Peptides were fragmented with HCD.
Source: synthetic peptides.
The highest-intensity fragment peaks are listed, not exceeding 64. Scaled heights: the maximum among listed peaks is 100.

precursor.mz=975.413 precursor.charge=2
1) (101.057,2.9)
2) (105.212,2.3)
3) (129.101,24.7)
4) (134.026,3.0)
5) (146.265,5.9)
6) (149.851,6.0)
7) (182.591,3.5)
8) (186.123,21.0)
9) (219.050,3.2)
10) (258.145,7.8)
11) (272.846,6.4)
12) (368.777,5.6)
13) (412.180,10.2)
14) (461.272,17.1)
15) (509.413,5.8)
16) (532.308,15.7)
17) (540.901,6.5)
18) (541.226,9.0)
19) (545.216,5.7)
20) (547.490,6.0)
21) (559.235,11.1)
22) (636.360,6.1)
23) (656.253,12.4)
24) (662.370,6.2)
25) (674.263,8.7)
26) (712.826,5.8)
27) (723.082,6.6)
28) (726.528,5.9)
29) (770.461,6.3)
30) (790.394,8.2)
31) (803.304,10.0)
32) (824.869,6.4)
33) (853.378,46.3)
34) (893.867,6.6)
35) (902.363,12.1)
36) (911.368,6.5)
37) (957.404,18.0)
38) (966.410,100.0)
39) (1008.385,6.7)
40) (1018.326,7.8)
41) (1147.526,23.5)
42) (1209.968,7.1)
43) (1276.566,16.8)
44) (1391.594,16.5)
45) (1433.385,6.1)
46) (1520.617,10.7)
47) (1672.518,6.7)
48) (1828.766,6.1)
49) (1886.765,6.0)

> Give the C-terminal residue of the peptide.
K = lysine.

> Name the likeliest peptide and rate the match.
EDGKEDEGGNEEEAGKEK [0.99]

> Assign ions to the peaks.
129.101 -> y1-H2O, 186.123 -> int GK, 258.145 -> y2-H2O, 412.180 -> b4-H2O, 461.272 -> y4, 532.308 -> y5, 541.226 -> b5-H2O, 559.235 -> b5, 656.253 -> b6-H2O, 674.263 -> b6, 790.394 -> y7, 803.304 -> b7, 824.869 -> y15++, 853.378 -> y16++, 902.363 -> b17++, 966.410 -> precursor-H2O++, 1147.526 -> y11, 1276.566 -> y12, 1391.594 -> y13

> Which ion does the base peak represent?
m/z 966.410 represents precursor-H2O++, namely the whole peptide after loss of water.